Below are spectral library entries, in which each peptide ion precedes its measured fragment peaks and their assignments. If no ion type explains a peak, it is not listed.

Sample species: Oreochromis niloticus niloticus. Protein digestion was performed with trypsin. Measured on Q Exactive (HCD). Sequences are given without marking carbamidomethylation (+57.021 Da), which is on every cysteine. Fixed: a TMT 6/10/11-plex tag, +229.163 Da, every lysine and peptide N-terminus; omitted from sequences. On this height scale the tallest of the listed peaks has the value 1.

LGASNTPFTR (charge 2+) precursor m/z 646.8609
(112.087 0.080) (immonium R-NH3), (120.081 0.042) (immonium F), (158.092 0.124) (y1-NH3), (175.119 0.561) (y1), (217.133 0.137) (PF-CO internal), (230.170 1.000) (intact tag)
(245.128 0.099) (PF internal), (259.140 0.169) (y2-NH3), (276.166 0.034) (y2), (315.259 0.267) (a1), (328.166 0.036) (TPF-H2O internal), (343.254 0.343) (b1)
(346.176 0.079) (TPF internal), (400.275 0.110) (b2), (443.319 0.048) (a3), (471.312 0.135) (b3), (503.261 0.185) (y4-NH3), (520.288 0.148) (y4)
(558.345 0.110) (b4), (621.334 0.034) (y5), (637.855 0.080) (prec-H2O^2), (644.390 0.040) (a5), (672.387 0.243) (b5), (745.440 0.124) (a6)
(755.426 0.069) (b6-H2O), (773.435 0.293) (b6), (822.409 0.067) (y7), (893.445 0.048) (y8), (950.468 0.318) (y9), (989.563 0.036) (a8)
(1017.553 0.059) (b8)
Reliability: secure, 99%

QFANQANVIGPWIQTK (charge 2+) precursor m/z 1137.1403
(101.071 0.045) (immonium Q), (120.081 0.066) (immonium F), (155.081 0.061) (GP internal), (159.092 0.073) (immonium W), (230.170 1.000) (intact tag), (256.144 0.069) (PW-CO internal)
(284.139 0.072) (PW internal), (330.233 0.224) (a1), (341.161 0.124) (GPW internal), (358.228 0.629) (b1), (376.275 0.465) (y1), (454.244 0.065) (IGPW internal)
(477.326 0.383) (y2), (505.296 0.367) (b2), (548.339 0.057) (a3), (576.333 0.262) (b3), (588.355 0.072) (y3-NH3), (605.382 0.443) (y3)
(690.377 0.314) (b4), (718.466 0.159) (y4), (790.440 0.097) (a5), (818.435 0.290) (b5), (889.472 0.214) (b6), (904.540 0.056) (y5)
(975.519 0.052) (a7), (986.484 0.043) (b7-NH3), (1001.597 0.332) (y6), (1003.513 0.421) (b7), (1058.618 0.653) (y7), (1074.587 0.085) (a8)
(1085.555 0.050) (b8-NH3), (1102.583 0.359) (b8), (1128.631 0.181) (prec-NH3^2), (1171.702 0.227) (y8), (1198.630 0.055) (b9-NH3), (1215.665 0.332) (b9)
(1255.658 0.025) (b10-NH3), (1270.762 0.065) (y9), (1272.683 0.131) (b10), (1384.815 0.087) (y10), (1455.844 0.057) (y11)
Reliability: secure, 99%

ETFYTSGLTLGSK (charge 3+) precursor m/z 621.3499
(120.081 0.166) (immonium F), (136.076 0.371) (immonium Y), (143.118 0.061) (GL-CO internal), (145.061 0.022) (SG internal), (171.113 0.034) (GL internal), (187.145 0.187) (LT-CO internal)
(197.129 0.075) (LT-H2O internal), (215.139 0.104) (LT internal), (230.171 0.250) (intact tag), (254.150 0.103) (GLT-H2O internal), (272.161 0.055) (GLT internal), (331.218 0.020) (a1)
(359.193 0.020) (TSGL internal), (359.214 0.062) (b1), (376.276 0.292) (y1), (460.262 0.093) (b2), (463.309 0.267) (y2), (502.321 0.050) (y3-H2O)
(520.331 1.000) (y3), (579.336 0.040) (a3), (607.331 0.342) (b3), (633.415 0.230) (y4), (734.463 0.150) (y5), (742.400 0.060) (a4)
(770.394 0.259) (b4), (843.448 0.022) (a5), (853.432 0.048) (b5-H2O), (871.442 0.141) (b5), (940.461 0.038) (b6-H2O), (958.474 0.104) (b6)
(997.484 0.072) (b7-H2O), (1015.495 0.303) (b7), (1100.586 0.028) (a8), (1128.581 0.044) (b8), (1211.618 0.076) (b9-H2O)
Reliability: secure, 99%

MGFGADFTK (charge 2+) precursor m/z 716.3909
(104.053 0.017) (immonium M), (120.081 0.062) (immonium F), (230.171 1.000) (intact tag), (244.094 0.031) (GAD internal), (333.217 0.075) (a1), (361.211 0.110) (b1)
(376.277 0.335) (y1), (418.233 0.063) (b2), (477.324 0.073) (y2), (537.306 0.046) (a3), (565.303 0.043) (b3), (624.394 0.154) (y3)
(693.361 0.037) (b5), (739.419 0.032) (y4), (808.391 0.159) (b6), (867.478 0.049) (y6), (1056.498 0.016) (b8), (1071.570 0.069) (y8)
Reliability: secure, 99%

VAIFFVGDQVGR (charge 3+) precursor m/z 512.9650
(101.071 0.063) (immonium Q), (112.087 0.015) (immonium R-NH3), (120.081 1.000) (immonium F), (157.097 0.013) (VG internal), (158.092 0.028) (y1-NH3), (173.055 0.023) (GD internal)
(175.119 0.050) (y1), (215.114 0.022) (y2-NH3), (230.170 0.139) (intact tag), (232.140 0.050) (y2), (244.092 0.023) (DQ internal), (301.114 0.054) (GDQ internal)
(301.243 0.034) (a1), (314.182 0.015) (y3-NH3), (329.238 0.090) (b1), (331.208 0.027) (y3), (372.281 0.020) (a2), (400.185 0.016) (VGDQ internal)
(400.276 0.238) (b2), (441.257 0.016) (y4-H2O), (442.238 0.023) (y4-NH3), (459.267 0.107) (y4), (485.365 0.050) (a3), (574.294 0.033) (y5)
(631.316 0.261) (y6), (632.434 0.030) (a4), (660.428 0.249) (b4), (730.384 0.078) (y7), (779.501 0.022) (a5), (807.496 0.070) (b5)
(877.452 0.030) (y8)
Reliability: secure, 99%

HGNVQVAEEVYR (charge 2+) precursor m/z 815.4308
(102.056 0.025) (immonium E), (110.072 0.077) (immonium H), (136.076 0.088) (immonium Y), (158.093 0.074) (y1-NH3), (175.119 0.314) (y1), (230.170 1.000) (intact tag)
(321.156 0.109) (y2-NH3), (339.235 0.127) (a1), (367.230 0.177) (b1), (432.749 0.041) (b6^2), (437.250 0.104) (y3), (468.266 0.033) (b7^2)
(532.787 0.042) (b8^2), (538.296 0.086) (b3), (566.294 0.076) (y4), (637.362 0.042) (b4), (765.420 0.110) (b5), (806.419 0.040) (prec-H2O^2)
(806.916 0.105) (prec-NH3^2), (864.490 0.048) (b6), (935.527 0.032) (b7), (993.500 0.028) (y8), (1064.566 0.025) (b8), (1193.603 0.046) (b9)
(1206.599 0.029) (y10), (1263.642 0.183) (y11)
Reliability: secure, 99%